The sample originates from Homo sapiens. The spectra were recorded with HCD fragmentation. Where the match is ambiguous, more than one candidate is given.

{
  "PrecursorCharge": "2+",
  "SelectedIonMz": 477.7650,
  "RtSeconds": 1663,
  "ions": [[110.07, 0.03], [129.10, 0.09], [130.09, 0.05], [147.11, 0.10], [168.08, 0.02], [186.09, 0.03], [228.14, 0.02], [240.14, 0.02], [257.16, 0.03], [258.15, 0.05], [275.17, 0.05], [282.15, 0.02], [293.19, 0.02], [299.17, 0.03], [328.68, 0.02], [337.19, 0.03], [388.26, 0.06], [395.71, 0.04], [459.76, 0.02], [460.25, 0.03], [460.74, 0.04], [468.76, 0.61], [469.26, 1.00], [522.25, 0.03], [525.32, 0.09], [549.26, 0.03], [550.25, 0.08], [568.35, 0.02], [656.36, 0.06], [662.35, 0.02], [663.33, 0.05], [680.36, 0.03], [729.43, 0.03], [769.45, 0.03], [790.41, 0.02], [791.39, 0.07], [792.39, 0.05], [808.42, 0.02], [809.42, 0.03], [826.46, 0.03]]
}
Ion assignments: 147.11 y1, 275.17 y2, 388.26 y3, 525.32 y4, 656.36 y5, 328.68 y5^2, 769.45 y6, 826.46 y7, 186.09 b2, 299.17 b3, 680.36 b6, 808.42 b7, 129.10 y1-18, 130.09 y1-17, 257.16 y2-18, 258.15 y2-17, 168.08 b2-18, 282.15 b3-17, 549.26 b5-18, 550.25 b5-17, 662.35 b6-18, 663.33 b6-17, 790.41 b7-18, 791.39 b7-17, 395.71 b7-18^2, 468.76 precursor-18^2, 469.26 precursor-17^2, 110.07 imm(H)
Sequences that fit:
#1 QGLMHLQK | confident, 99%
Modified residues: none | Calculated mass: 953.5117 Da | Bonds covered: 7 of 7 | Taxon: Homo sapiens | Order not shown by the fragments: none